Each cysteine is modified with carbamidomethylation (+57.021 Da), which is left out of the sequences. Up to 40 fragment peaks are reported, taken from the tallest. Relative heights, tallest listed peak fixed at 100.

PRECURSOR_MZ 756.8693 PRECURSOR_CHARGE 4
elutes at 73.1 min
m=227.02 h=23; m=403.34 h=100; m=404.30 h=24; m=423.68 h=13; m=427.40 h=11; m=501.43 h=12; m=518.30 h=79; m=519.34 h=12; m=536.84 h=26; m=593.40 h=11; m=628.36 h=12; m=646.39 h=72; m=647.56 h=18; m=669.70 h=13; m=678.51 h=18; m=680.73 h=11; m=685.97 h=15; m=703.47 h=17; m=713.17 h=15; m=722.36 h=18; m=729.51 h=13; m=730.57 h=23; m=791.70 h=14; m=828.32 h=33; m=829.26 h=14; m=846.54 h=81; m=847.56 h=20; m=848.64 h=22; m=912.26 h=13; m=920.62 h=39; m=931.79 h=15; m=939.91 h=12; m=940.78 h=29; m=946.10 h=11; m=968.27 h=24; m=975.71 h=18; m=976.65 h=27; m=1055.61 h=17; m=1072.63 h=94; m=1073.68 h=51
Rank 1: SALQSINEWAAQTTDGKLPEVTKDVER plus a calcium ion in place of two protons (+37.947 Da), site not determined
Certainty: 40%
Precursor neutral mass: 3023.448 Da
Identified fragments: y3 at 403.34, y3 13C at 404.30, y4 at 518.30, y4 13C at 519.34, y9++ at 536.84, y10++ at 593.40, y5-H2O at 628.36, y5 at 646.39, y5 13C at 647.56, y12++ at 685.97, y6-H2O at 729.51, b15++ at 828.32, y7 at 846.54, y7 13C at 847.56, b17++ at 920.62, y8 at 975.71, y9-NH3 at 1055.61, y9 at 1072.63, y9 13C at 1073.68

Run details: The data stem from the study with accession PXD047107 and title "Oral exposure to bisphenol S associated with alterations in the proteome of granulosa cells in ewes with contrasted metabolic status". Organism: Ovis aries. Experimental condition: strain: Ile-de-France; material: granulosa cells from preovulatory follicles; fraction: gel band 3. Digestion enzyme: trypsin. The measurements were made on LTQ Orbitrap Velos. The fragment scans are low resolution (about ±0.5 m/z).